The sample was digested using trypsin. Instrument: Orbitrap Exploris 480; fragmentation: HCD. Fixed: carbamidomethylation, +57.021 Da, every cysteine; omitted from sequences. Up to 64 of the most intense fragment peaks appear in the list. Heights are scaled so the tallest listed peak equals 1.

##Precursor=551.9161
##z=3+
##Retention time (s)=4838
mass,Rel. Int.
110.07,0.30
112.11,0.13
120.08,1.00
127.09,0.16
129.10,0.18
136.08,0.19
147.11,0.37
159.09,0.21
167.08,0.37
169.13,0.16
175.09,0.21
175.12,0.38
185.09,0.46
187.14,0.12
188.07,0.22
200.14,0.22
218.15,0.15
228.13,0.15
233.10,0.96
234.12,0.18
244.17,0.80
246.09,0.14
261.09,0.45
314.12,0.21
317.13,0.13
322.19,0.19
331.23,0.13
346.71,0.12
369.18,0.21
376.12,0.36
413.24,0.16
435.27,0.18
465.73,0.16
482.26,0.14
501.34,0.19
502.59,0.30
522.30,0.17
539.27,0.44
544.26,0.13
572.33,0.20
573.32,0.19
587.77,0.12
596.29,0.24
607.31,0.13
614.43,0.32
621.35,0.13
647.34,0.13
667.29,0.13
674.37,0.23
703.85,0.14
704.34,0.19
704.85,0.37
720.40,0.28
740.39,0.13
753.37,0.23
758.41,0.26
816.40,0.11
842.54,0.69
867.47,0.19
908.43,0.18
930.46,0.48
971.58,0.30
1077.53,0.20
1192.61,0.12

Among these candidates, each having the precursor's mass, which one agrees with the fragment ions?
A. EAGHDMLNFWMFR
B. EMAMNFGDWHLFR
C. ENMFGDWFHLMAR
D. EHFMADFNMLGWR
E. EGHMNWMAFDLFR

B. b and y ions with a match: 2 for A, 11 for B, 1 for C, 1 for D and 3 for E.

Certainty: secure, 99%
Marked peaks: H immonium 110.07, F immonium 120.08, W immonium 159.09, y1 175.12, a2 233.10, b2 261.09, b3-H2O 314.12, int AMN 317.13, y2 322.19, y3 435.27, y7++ 465.73, y8++ 539.27, y4 572.33, y9-NH3++ 587.77, y9++ 596.29, y5 758.41, y7 930.46, y8 1077.53
Another precursor seems to contribute: MEDILAVLAK [z=2] - y1 147.11, y2 218.15, y3 331.23, b3 376.12, y5 501.34, y6 614.43, y8 842.54, y9 971.58